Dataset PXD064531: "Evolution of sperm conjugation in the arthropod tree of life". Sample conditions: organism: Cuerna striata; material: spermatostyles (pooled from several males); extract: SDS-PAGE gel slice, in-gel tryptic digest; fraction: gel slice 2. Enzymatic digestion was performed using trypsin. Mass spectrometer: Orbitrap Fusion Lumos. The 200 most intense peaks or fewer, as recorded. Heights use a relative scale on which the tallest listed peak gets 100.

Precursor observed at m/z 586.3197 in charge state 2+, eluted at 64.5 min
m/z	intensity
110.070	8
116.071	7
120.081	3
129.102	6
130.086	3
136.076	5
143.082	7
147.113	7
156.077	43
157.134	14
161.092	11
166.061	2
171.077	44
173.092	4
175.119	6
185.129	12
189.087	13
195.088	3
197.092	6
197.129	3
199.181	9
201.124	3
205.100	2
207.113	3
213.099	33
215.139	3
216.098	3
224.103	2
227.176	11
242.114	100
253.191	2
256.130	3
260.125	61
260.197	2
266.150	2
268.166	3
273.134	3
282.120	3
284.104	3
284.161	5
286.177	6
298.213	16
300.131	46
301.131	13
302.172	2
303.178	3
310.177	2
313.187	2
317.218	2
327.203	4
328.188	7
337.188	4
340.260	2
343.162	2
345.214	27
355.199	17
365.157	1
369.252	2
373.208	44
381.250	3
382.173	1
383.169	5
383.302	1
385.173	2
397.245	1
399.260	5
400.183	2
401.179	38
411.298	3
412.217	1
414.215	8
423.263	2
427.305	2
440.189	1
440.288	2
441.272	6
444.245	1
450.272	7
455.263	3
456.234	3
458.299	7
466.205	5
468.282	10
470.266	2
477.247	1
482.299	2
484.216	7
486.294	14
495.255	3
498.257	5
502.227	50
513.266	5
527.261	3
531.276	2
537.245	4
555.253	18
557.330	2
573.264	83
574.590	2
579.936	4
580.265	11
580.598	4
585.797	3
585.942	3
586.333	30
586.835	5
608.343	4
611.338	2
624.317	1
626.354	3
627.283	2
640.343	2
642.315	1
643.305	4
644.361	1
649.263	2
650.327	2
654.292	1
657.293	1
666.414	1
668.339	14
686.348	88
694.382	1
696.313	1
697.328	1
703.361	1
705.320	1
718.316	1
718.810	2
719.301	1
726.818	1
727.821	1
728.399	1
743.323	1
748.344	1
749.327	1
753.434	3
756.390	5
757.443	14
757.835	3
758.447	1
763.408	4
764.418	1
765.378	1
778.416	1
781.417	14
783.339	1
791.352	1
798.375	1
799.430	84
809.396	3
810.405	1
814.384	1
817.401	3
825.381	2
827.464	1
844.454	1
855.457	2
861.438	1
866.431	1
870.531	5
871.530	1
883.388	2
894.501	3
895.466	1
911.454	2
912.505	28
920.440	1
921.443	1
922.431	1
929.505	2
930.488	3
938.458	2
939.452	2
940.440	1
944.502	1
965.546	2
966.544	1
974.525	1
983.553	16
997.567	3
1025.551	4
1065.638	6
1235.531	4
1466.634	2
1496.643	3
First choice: STAILLATTSGH
Confidence in the match: firm, 99%
Modified residues: none
Molecular formula: C50H86N14O18
Calculated mass: 1170.6245 Da
Precursor mass error: +0.3 ppm
Intensity explained: 69%
Backbone bonds with an ion: 10 of 11
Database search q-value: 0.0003
Residues the ladder does not order: S1-T2
Explained peaks: 110.070: imm H; 156.077: y1; 157.134: int(AI-CO); 161.092: a2; 171.077: b2-H2O; 173.092: int(TA); 185.129: int(AI); 189.087: b2; 195.088: y2-H2O; 199.181: int(IL-CO); 213.099: y2; 227.176: int(IL); 242.114: b3-H2O; 260.125: b3; 268.166: int(TAI-H2O); 282.120: y3-H2O; 286.177: int(TAI); 298.213: int(AIL); 300.131: y3; 340.260: int(ILL); 345.214: a4; 355.199: b4-H2O; 373.208: b4; 383.169: y4-H2O; 399.260: int(TAIL); 401.179: y4; 411.298: int(AILL); 458.299: a5; 468.282: b5-H2O; 484.216: y5-H2O; 486.294: b5; 502.227: y5; 555.253: y6-H2O; 573.264: y6; 668.339: y7-H2O; 686.348: y7; 781.417: y8-H2O; 799.430: y8; 894.501: y9-H2O; 965.546: y10-H2O; 966.544: y10-H2O 13C; 983.553: y10